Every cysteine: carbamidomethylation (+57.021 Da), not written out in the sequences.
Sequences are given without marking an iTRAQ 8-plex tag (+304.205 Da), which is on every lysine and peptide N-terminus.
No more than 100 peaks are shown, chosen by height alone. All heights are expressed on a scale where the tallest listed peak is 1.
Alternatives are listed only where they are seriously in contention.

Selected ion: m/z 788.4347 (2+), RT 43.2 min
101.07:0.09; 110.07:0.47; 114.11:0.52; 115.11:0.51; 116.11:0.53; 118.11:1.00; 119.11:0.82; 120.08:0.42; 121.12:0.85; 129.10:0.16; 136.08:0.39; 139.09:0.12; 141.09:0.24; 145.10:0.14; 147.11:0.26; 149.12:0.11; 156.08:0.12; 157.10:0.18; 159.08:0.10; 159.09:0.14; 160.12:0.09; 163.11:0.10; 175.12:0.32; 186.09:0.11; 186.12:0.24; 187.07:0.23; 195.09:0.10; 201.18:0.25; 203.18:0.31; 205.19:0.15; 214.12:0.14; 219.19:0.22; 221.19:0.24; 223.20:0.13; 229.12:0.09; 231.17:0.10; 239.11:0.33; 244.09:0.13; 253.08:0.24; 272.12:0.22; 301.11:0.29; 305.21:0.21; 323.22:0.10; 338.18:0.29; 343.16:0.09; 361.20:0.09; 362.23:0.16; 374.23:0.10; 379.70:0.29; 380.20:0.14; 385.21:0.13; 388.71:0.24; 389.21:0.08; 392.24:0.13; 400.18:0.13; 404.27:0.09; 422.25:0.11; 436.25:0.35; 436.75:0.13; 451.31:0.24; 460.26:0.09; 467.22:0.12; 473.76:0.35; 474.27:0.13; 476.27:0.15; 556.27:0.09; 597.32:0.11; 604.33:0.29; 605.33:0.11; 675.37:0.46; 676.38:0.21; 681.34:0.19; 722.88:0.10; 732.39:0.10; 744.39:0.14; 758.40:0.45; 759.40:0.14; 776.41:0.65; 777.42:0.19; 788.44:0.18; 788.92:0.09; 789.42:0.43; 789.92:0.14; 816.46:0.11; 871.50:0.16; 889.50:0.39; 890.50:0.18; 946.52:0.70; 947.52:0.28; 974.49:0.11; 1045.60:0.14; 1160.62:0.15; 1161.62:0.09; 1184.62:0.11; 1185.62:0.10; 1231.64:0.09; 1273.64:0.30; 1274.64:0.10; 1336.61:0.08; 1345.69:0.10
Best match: GNQATIGVDANVL
Probability correct: 99%
Could also be: none in contention
Monoisotopic mass: 1574.8571 Da
Matched intensity: 44%
Backbone bonds with an ion: 11 of 12
Observed mass: 1574.855 Da
Cleavage: one end was not made by the enzyme
Stretches of unproven order: V12-L13
Interpreted peaks: [(101.07, "immonium Q"), (114.11, "reporter ion"), (115.11, "reporter ion"), (116.11, "reporter ion"), (118.11, "reporter ion"), (119.11, "reporter ion"), (121.12, "reporter ion"), (231.17, "y2"), (272.12, "GVD internal"), (301.11, "DAN internal"), (343.16, "GVDA internal"), (362.23, "b1"), (476.27, "b2"), (604.33, "b3"), (605.33, "b3 13C"), (675.37, "b4"), (758.40, "b5-H2O"), (759.40, "b5-H2O 13C"), (776.41, "b5"), (777.42, "b5 13C"), (871.50, "b6-H2O"), (889.50, "b6"), (890.50, "b6 13C"), (946.52, "b7"), (947.52, "b7 13C"), (1045.60, "b8"), (1160.62, "b9"), (1161.62, "b9 13C"), (1231.64, "b10"), (1345.69, "b11")]

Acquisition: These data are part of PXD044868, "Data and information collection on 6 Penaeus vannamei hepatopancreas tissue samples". Organism of origin: Penaeus vannamei. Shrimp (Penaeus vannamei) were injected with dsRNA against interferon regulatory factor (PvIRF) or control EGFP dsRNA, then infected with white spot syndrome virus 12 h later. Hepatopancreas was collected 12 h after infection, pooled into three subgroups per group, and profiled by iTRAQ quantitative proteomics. Experimental condition: material: hepatopancreas; treatment: white spot syndrome virus infection; time: 12 h post infection. The protease used was trypsin. MS/MS acquired on Q Exactive HF.